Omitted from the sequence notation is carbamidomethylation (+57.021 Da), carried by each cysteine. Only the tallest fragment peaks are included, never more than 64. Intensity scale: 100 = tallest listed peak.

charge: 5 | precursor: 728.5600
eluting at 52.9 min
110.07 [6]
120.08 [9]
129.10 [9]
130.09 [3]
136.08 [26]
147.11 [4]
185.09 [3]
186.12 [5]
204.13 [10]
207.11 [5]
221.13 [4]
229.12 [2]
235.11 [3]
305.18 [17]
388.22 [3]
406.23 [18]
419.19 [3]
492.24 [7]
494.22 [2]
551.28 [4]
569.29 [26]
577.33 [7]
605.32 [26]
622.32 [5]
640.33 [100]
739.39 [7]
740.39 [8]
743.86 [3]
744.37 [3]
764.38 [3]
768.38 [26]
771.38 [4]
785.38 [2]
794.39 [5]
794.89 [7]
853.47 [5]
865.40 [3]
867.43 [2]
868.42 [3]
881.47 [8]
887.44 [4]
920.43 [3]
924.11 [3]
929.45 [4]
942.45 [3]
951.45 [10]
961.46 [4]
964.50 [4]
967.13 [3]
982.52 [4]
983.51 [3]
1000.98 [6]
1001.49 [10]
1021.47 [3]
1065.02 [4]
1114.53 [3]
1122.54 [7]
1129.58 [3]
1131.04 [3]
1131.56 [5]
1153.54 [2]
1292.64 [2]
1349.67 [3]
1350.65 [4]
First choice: RMGFLYLTFYGHTWQVQDKIDANNVAYTTGK as its M+1 isotope, very likely, 90%
PTMs: none; Elemental formula: C167H245N43O47S; Share of listed intensity explained: 84%; Protein: Gamma-butyrobetaine dioxygenase (BBOX1, O75936); Protein positions: 168-198; Species: Homo sapiens; Order taken from the database: R1-F4, V16-Q17, K19-I20, A22-N24
Assigned peaks:
640.33 y6
136.08 immonium Y
569.29 y5
768.38 b6
605.32 b5
406.23 y4
305.18 y3
204.13 y2
951.45 b15++
120.08 immonium F
129.10 y1-H2O
740.39 a6
881.47 b7
739.39 y7
492.24 b4
1122.54 b18++
577.33 a5
794.89 b13++ M+1
110.07 immonium H
207.11 int(AY-CO)
794.39 b13++
622.32 y17+++
186.12 y2-H2O
853.47 a7
1065.02 b17++
964.50 b8-H2O
147.11 y1
982.52 b8
551.28 y5-H2O
1349.67 b11
388.22 y4-H2O
130.09 y1-NH3
235.11 int(AY)
967.13 b24+++
743.86 b12++
1129.58 b9
942.45 b15-H2O++
1153.54 y11
1292.64 b10
785.38 b13-H2O++
867.43 b21+++
229.12 int(ID)

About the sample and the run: Taxonomy: Homo sapiens. Proteolysis was carried out with trypsin. Ions fragmented via HCD.